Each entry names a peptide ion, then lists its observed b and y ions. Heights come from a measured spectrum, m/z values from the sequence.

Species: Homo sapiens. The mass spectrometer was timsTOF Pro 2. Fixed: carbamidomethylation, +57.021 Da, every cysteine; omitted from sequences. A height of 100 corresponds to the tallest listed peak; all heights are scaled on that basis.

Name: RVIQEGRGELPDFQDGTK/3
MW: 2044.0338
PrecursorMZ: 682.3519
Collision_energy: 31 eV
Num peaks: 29
248.16 27 y2
256.18 46 b2
305.18 31 y3
420.21 31 y4
420.25 53 b7++
454.21 24 y8++
497.32 16 b4
513.28 45 b9++
548.27 40 y5
569.82 59 b10++
618.35 49 b11++
626.36 100 b5
675.86 27 b12++
681.84 23 y12++
683.38 26 b6
695.34 34 y6
710.35 64 y13++
749.39 34 b13++
810.36 38 y7
813.42 26 b14++
838.90 31 y15++
870.94 72 b15++
899.45 43 b16++
907.42 27 y8
944.97 60 y17++
949.97 67 b17++
1020.50 16 y9
1025.55 17 b9
1206.56 9 y11

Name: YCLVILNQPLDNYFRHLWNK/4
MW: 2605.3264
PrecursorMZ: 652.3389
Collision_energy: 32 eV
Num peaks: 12
437.19 56 b3
447.24 45 y3
500.78 100 y7++
536.25 60 b4
639.33 44 y9++
649.34 39 b5
696.84 55 y10++
753.39 59 y11++
762.42 72 b6
801.91 67 y12++
922.96 48 y14++
955.49 10 b15++

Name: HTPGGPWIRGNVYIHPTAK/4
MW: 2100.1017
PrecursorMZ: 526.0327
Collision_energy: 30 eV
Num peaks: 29
218.15 24 y2
239.11 87 b2
277.16 33 y5++
319.20 29 y3
415.23 35 y7++
416.25 63 y4
450.21 28 b5
501.77 37 b9++
521.79 53 y9++
530.28 24 b10++
550.30 41 y10++
553.31 63 y5
587.30 22 b11++
628.35 33 y11++
636.83 55 b12++
666.39 14 y6
684.89 24 y12++
718.37 65 b13++
774.91 17 b14++
777.93 27 y13++
826.46 36 y14++
829.46 27 y7
846.43 21 b8
854.97 31 y15++
883.48 100 y16++
928.53 33 y8
1002.53 18 b9
1099.59 29 y10
1173.59 11 b11

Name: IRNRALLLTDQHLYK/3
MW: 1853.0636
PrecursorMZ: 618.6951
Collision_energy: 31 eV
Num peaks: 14
310.18 72 y2
419.27 54 b7++
423.26 72 y3
475.82 78 b8++
560.32 41 y4
583.85 74 b10++
622.36 16 y10++
647.88 100 b11++
688.38 53 y5
716.41 62 b12++
772.95 66 b13++
803.40 47 y6
854.49 52 b14++
904.45 60 y7

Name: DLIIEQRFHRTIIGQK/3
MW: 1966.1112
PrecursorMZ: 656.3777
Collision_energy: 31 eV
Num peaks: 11
229.12 70 b2
342.20 49 b3
455.29 51 b4
576.81 77 b9++
628.37 100 y10++
692.40 93 y11++
761.93 76 b12++
813.47 70 y13++
818.47 29 b13++
870.01 55 y14++
911.01 65 b15++

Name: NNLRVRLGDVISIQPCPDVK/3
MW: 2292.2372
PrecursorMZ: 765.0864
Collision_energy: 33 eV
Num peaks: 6
246.18 100 y2
458.26 97 y4
715.34 58 y6
789.96 71 b14++
918.50 54 b16++
1024.54 58 b18++

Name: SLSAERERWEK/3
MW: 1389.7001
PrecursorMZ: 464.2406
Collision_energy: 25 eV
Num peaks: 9
452.24 34 y6++
465.24 20 b8++
516.76 22 y7++
552.28 27 y8++
558.28 15 b9++
595.80 100 y9++
622.80 15 b10++
652.34 46 y10++
747.38 20 y5

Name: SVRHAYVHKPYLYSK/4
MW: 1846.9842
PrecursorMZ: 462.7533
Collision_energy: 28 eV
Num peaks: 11
276.16 73 b5++
343.21 73 b3
385.71 86 y6++
397.21 7 y3
480.27 67 b4
518.28 82 y8++
673.36 60 y5
714.37 63 b6
726.40 87 b12++
770.41 100 y6
813.44 88 b7

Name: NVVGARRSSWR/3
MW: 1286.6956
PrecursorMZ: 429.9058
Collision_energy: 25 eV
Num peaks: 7
424.24 39 y6++
448.23 34 y3
459.75 69 y7++
488.27 65 y8++
537.80 100 y9++
557.30 51 b10++
691.36 40 y5

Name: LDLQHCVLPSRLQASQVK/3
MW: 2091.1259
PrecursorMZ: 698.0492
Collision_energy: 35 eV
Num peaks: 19
342.20 34 b3
461.27 32 y4
532.31 47 y5
557.32 39 y10++
607.32 43 b5
613.86 58 y11++
660.35 33 b11++
660.37 30 y6
663.40 38 y12++
743.41 100 y13++
767.35 43 b6
811.94 82 y14++
816.44 37 b14++
866.42 23 b7
875.97 29 y15++
923.98 32 b16++
929.55 59 y8
979.50 28 b8
1113.64 12 y10

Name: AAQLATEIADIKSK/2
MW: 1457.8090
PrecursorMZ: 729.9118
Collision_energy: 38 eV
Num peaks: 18
271.14 57 b3
362.24 66 y3
384.22 100 b4
455.26 18 b5
475.32 58 y4
556.31 35 b6
590.35 47 y5
661.39 45 y6
685.35 34 b7
774.47 37 y7
798.44 11 b8
869.47 24 b9
903.51 60 y8
1004.56 73 y9
1075.60 61 y10
1097.58 17 b11
1188.68 64 y11
1387.78 19 y13

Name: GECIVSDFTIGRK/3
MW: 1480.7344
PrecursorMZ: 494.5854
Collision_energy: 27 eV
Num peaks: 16
347.10 47 b3
360.24 42 y3
361.22 100 y6++
418.73 53 y7++
460.19 65 b4
462.25 47 y8++
473.32 43 y4
511.79 82 y9++
568.33 79 y10++
574.37 48 y5
648.34 51 y11++
721.44 76 y6
836.46 52 y7
908.38 32 b8
923.49 72 y8
1022.56 58 y9

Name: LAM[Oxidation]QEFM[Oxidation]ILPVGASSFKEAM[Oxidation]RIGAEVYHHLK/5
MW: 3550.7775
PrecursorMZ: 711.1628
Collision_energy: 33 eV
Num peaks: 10
332.16 59 b3
349.19 63 y5++
460.22 61 b4
589.27 62 b5
736.33 83 b6
883.37 44 b7
899.48 100 y15++
996.45 31 b8
1006.50 43 b18++
1109.54 50 b9

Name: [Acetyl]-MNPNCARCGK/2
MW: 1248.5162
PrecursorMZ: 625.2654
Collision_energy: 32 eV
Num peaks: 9
288.10 86 b2
520.27 66 y4
591.30 38 y5
751.33 100 y6
865.38 43 y7
886.37 73 b7
962.43 81 y8
1076.47 69 y9
1103.42 57 b9